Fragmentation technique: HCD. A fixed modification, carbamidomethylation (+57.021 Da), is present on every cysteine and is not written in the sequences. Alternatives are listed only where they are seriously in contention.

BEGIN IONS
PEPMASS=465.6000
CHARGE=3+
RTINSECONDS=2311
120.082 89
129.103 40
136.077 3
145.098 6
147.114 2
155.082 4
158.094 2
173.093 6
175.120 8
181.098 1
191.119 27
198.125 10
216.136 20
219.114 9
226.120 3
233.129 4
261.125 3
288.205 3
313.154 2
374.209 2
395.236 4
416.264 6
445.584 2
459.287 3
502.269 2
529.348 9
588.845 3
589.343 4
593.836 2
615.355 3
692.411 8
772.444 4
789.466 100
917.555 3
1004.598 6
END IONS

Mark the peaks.
- 789.466: y6
- 120.082: Imm-F
- 191.119: a2
- 216.136: internal-SK
- 198.125: internal-SK-H2O
- 219.114: b2
- 529.348: y4
- 692.411: y5
- 175.120: y1
- 173.093: internal-AT
- 1004.598: y8
- 416.264: y3
- 145.098: internal-AT-CO
- 395.236: y6++
- 772.444: y6-NH3
- 233.129: internal-PY-CO
- 155.082: internal-AT-H2O
- 261.125: internal-PY
- 459.287: y7++
- 288.205: y2
- 917.555: y7
- 136.077: Imm-Y
- 615.355: y11-H2O++
- 588.845: y10++
- 502.269: internal-PYLQ
- 374.209: internal-PYL
- 158.094: y1-NH3

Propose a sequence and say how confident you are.
FATASKPYLQLR (0.99)

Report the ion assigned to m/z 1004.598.
You are looking at y8 at m/z 1004.598, which corresponds to the last 8 residues (SKPYLQLR), charge 1+.

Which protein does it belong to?
TBC1 domain family member 25 (TBC1D25, Q3MII6), residues 110 to 121.

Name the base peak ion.
m/z 789.466, ion y6, the last 6 residues (PYLQLR), charge 1+.